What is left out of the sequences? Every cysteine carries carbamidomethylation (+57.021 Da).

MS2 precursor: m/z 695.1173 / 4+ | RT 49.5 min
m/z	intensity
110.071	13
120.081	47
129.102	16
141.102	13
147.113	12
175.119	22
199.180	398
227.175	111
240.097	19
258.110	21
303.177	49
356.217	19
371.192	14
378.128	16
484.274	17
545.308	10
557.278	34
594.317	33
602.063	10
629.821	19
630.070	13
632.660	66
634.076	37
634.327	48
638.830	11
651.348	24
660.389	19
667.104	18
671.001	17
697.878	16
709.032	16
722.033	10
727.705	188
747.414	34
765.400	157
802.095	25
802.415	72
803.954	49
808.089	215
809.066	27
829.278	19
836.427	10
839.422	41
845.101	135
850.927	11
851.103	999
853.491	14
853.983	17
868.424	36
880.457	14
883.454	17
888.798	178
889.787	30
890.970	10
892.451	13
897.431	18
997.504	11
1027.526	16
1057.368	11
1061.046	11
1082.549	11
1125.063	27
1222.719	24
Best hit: LIEQLGLDDRELVREQTSHLEQR (prob. 0.99)
Modified residues: none | Calculated monoisotopic mass: 2776.4468 Da | Error: -2.4 ppm | Intensity explained: 71% | Bond coverage: 11 of 22 | Organism: Mus musculus | Observed mass: 2776.440 Da | Stretches of unproven order: G6-L7, R10-H19, L20-E21
Ion assignments:
851.103	y21+++
199.180	a2
808.089	y20+++
727.705	y18+++
888.798	y22+++
765.400	y19+++
227.175	b2
632.660	y15+++
303.177	y2
594.317	y14+++
175.119	y1
258.110	internal EQ
356.217	b3
240.097	internal EQ-H2O
484.274	b4
671.001	y16+++
371.192	internal IEQ
110.071	imm H
1082.549	y18-NH3++
890.970	y14++
545.308	y4

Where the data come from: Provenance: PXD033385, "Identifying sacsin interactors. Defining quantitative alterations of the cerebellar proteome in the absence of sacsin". The study covers Homo sapiens and Mus musculus. Recorded for this sample: strain: C57BL/6; material: cerebellum; genotype: wild type; extract: whole tissue lysate (8 M urea); method: Orbitrap Exploris 480. The digesting enzyme was trypsin. Ion dissociation was performed by HCD.